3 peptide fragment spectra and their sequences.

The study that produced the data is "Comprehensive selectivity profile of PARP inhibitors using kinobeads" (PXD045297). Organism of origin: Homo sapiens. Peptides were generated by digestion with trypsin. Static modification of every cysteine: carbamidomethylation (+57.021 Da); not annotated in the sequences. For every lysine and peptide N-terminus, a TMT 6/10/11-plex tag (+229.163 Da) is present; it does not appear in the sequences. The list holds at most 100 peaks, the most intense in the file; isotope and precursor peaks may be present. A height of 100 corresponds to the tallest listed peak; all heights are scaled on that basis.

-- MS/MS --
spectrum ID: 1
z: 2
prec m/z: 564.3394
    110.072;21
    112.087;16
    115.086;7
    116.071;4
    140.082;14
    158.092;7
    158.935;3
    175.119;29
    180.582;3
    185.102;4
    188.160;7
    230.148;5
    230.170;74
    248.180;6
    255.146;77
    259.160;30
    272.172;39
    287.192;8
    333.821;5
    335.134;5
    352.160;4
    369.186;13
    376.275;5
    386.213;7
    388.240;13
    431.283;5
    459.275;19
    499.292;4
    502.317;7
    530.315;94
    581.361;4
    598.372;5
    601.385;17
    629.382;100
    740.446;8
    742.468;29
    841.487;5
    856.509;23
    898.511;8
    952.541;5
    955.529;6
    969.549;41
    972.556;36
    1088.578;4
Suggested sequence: GTAAVLNPR
Chance of being right: 0.99
Other candidates: -
Fragment annotation: immonium R-NH3 (112.087), y1-NH3+ (158.092), y1+ (175.119), tag ion (230.170), y2-NH3+ (255.146), y2+ (272.172), b1+ (287.192), y3-NH3+ (369.186), y3+ (386.213), b2+ (388.240), a3+ (431.283), b3+ (459.275), y4+ (499.292), a4+ (502.317), b4+ (530.315), y5+ (598.372), a5+ (601.385), b5+ (629.382), y7+ (740.446), b6+ (742.468), y8+ (841.487), b7+ (856.509)

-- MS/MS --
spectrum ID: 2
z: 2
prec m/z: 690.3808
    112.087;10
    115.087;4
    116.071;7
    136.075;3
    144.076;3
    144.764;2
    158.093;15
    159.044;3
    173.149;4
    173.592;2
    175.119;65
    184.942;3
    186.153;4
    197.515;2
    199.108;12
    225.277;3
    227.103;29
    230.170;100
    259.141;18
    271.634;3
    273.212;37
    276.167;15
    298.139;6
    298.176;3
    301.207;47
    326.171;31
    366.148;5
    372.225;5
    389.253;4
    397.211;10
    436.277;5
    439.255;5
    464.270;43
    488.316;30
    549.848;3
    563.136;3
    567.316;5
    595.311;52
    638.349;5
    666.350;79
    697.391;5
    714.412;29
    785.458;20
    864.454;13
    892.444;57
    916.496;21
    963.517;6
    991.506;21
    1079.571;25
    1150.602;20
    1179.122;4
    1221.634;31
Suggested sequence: AYMAPEVITR
Chance of being right: 0.99
Other candidates: -
Fragment annotation: immonium R-NH3 (112.087), immonium Y (136.075), y1-NH3+ (158.093), y1+ (175.119), internal-PE-CO (199.108), internal-PE (227.103), tag ion (230.170), y2-NH3+ (259.141), a1+ (273.212), y2+ (276.167), internal-APE (298.139), b1+ (301.207), internal-PEV (326.171), internal-YMA (366.148), y3-NH3+ (372.225), y3+ (389.253), internal-APEV (397.211), a2+ (436.277), internal-PEVI (439.255), b2+ (464.270), y4+ (488.316), a3+ (567.316), b3+ (595.311), a4+ (638.349), b4+ (666.350), y6-NH3+ (697.391), y6+ (714.412), y7+ (785.458), a6+ (864.454), b6+ (892.444), y8+ (916.496), a7+ (963.517), b7+ (991.506), y9+ (1079.571)

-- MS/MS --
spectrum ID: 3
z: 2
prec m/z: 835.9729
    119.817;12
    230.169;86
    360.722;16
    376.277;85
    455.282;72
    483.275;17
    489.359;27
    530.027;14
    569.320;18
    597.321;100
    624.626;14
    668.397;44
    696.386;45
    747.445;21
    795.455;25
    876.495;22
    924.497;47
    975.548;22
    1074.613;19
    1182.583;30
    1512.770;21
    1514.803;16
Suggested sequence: D(-h2o)GVNVVEEEIK
Chance of being right: 0.85
Other candidates: -
Fragment annotation: tag ion (230.169), y1+ (376.277), a3+ (455.282), b3+ (483.275), y2+ (489.359), a4+ (569.320), b4+ (597.321), a5+ (668.397), b5+ (696.386), y4+ (747.445), b6+ (795.455), b7+ (924.497), y6+ (975.548), b9+ (1182.583)